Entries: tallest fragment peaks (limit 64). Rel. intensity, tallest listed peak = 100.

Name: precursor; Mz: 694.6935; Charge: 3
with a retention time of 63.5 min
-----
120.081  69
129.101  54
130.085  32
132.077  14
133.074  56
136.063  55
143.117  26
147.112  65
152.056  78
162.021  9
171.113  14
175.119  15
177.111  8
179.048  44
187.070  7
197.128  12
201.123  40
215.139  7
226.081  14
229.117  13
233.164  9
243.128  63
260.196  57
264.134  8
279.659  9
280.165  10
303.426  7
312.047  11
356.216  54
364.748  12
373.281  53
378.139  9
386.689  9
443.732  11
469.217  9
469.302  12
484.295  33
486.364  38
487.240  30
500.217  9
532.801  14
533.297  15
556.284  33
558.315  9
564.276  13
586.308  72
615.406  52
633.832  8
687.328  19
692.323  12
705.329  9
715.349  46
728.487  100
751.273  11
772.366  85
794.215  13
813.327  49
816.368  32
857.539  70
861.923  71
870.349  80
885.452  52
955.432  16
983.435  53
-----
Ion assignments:
147.11: y1
260.20: y2
373.28: y3
486.36: y4
615.41: y5
728.49: y6
364.75: y6++
857.54: y7
813.33: b6
870.35: b7
983.44: b8
129.10: y1-H2O
130.09: y1-NH3
484.30: y8-H2O++
487.24: b4-H3PO4
586.31: b5-H3PO4
715.35: b6-H3PO4
772.37: b7-H3PO4
386.69: b7-H3PO4++
885.45: b8-H3PO4
564.28: b10-H3PO4++
955.43: a8
143.12: internal-GL-CO
171.11: internal-GL
187.07: internal-EG
201.12: internal-VE-CO
229.12: internal-VE
356.22: internal-IEI
469.30: internal-IEII
120.08: Imm-F
Interpretation: FRNS[Phospho]VEGLNQEIEIIIK
Est. probability: 0.99
PTMs: phosphorylation on S4
Error: +1.4 ppm
Intensity explained: 65%
Protein match: Protein FAM117B (FAM117B, Q6P1L5)
Protein positions: 342-358
Residues whose order the peaks leave open: F1-E6, N9-Q10

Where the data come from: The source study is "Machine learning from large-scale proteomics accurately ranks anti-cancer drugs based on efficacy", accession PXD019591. This sample is of Homo sapiens origin. Experimental condition: material: cancer cell line. Peptides were produced with trypsin as the protease. The measurements were made on Q Exactive Plus.